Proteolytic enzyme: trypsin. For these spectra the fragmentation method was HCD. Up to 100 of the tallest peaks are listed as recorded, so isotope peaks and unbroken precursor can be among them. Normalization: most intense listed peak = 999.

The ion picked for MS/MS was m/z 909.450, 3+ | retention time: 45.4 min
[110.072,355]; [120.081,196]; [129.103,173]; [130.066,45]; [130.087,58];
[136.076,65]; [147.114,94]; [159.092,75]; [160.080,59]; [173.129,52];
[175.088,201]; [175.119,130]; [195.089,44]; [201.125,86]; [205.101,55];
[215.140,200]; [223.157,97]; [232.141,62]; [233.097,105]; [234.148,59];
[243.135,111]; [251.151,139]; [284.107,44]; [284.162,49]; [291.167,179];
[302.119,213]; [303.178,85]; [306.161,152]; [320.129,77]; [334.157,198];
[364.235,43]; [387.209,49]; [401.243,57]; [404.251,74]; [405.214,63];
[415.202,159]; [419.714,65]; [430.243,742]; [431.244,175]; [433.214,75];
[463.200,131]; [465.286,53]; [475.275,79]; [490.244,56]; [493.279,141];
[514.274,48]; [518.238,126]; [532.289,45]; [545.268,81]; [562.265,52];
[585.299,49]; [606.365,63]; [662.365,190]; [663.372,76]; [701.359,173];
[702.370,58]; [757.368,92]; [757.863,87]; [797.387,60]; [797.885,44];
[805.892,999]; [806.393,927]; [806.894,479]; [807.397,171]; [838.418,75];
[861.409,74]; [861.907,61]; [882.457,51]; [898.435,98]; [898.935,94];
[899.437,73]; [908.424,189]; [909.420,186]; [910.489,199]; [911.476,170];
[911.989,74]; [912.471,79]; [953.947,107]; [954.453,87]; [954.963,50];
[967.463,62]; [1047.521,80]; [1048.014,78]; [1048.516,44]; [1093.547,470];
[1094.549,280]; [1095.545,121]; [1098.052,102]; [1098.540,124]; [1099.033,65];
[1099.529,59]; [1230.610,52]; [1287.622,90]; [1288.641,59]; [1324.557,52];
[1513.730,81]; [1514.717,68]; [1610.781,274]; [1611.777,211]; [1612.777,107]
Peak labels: 175.119 (y1), 232.141 (y2), 303.178 (y3), 662.365 (y6), 882.457 (y8), 1093.547 (y10), 1230.610 (y11), 1287.622 (y12), 1513.730 (y14), 757.368 (y14^2), 1610.781 (y15), 805.892 (y15^2), 898.435 (y17^2), 1047.521 (y20^2), 1098.052 (y21^2), 233.097 (b2), 320.129 (b3), 433.214 (b4), 532.289 (b5), 490.244 (y9-NH3^2), 797.387 (y15-NH3^2), 861.409 (y16-NH3^2), 953.947 (y18-NH3^2), 302.119 (b3-H2O), 415.202 (b4-H2O), 514.274 (b5-H2O), 205.101 (a2), 173.129 (internal SL-CO), 195.089 (internal GH), 201.125 (internal SL), 401.243 (internal TSLV), 518.238 (internal PPEGH), 110.072 (imm. H), 136.076 (imm. Y), 663.372 (y6 13C), 757.863 (y14^2 13C), 797.885 (y15-NH3^2 13C), 806.393 (y15^2 13C), 806.894 (y15^2 13C2), 807.397 (y15^2 13C3), 861.907 (y16-NH3^2 13C), 898.935 (y17^2 13C), 899.437 (y17^2 13C2), 954.453 (y18-NH3^2 13C), 954.963 (y18-NH3^2 13C2), 1048.014 (y20^2 13C), 1048.516 (y20^2 13C2), 1094.549 (y10 13C), 1095.545 (y10 13C2), 1611.777 (y15 13C), 1612.777 (y15 13C2)
Hits:
1. MTSLVTGLQGQPPEGHPNGYPYVAGR (very high)
Molecular formula: C120H184N34O37S
Calculated monoisotopic mass: 2725.3282 Da
Explained intensity: 58%
Bond coverage: 16 of 25
Neutral mass: 2725.328 Da
Residues whose order the peaks leave open: M1-T2, G7-Q9, G10-Q11, P13-E14, P17-N18, G19-Y20, P21-V23